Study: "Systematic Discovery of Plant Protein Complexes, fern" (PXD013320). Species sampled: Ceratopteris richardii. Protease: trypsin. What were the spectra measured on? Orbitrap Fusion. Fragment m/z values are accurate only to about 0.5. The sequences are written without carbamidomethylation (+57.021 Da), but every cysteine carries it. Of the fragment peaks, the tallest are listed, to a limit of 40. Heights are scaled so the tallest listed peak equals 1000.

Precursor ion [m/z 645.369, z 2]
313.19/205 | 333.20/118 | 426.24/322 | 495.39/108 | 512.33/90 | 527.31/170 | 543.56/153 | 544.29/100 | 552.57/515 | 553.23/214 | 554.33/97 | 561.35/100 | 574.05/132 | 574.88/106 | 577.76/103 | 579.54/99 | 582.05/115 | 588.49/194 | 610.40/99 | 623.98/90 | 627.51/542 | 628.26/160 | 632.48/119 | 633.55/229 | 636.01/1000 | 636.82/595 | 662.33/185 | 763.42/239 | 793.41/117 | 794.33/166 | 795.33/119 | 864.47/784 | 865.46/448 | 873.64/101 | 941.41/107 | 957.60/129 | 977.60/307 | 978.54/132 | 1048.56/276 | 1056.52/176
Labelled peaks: y3+ +VSK (333.20), y5+ +DI (561.35), y6+ +T (662.33), y7+ +T (763.42), y8+ +T (864.47), y9+ +I (977.60), y10+ +A (1048.56), b4+ (313.19), b5+ +I (426.24), b6+ +T (527.31), b10+ (957.60), b11+ +V (1056.52), y5-NH3+ (544.29), prec-H2O++ (636.01), y8+ isotope (865.46), y9+ isotope (978.54)
Peptide: AAVAITTTDIVSK
Estimated probability: 99%
Could also be: none in contention
PTMs: none
Elemental formula: C56H100N14O20
Explained intensity: 52%
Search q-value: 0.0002
Source protein: Arginine biosynthesis bifunctional protein ArgJ, chloroplastic (KP509_10G004600, A0A8T2TSF4)
Protein positions: 221-233
Order taken from the database: A1-V3, D9-I10, S12-K13